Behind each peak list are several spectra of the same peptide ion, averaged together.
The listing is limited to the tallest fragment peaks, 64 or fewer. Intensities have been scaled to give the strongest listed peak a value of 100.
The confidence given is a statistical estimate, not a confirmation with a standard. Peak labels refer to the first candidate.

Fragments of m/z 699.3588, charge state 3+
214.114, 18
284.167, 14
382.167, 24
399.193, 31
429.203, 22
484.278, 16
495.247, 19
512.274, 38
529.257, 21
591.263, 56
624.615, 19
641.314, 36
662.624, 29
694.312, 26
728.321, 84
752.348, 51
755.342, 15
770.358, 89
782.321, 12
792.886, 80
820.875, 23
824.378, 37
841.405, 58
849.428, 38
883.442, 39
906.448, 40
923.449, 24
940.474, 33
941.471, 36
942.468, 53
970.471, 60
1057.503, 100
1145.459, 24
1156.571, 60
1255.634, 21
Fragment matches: y2 +HK = 284.167, y5 +EEV = 641.314, y7 +IE = 883.442, y8 +S = 970.471, y9 +S = 1057.503, y9²⁺ = 529.257, y10 +V = 1156.571, y11 +V = 1255.634, y15²⁺ = 792.886, y16²⁺ +I = 849.428, y17²⁺ +N = 906.448, b2 +VN = 214.114, b4 +AN = 399.193, b5 +I = 512.274, b9 = 841.405, b10 +V = 940.474, b4-NH3 = 382.167, b5-NH3 = 495.247, b9-NH3 = 824.378, b10-NH3 = 923.449, a5 = 484.278, b10 iso1 = 941.471
Assignment: VNANIGNSAVVSSIEEEVHK (prob. 0.99)
Modifications: none
Monoisotopic mass: 2095.0546 Da
Intensity explained: 63%

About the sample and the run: The sample analysed here came from Zea mays. Fragmentation | CID.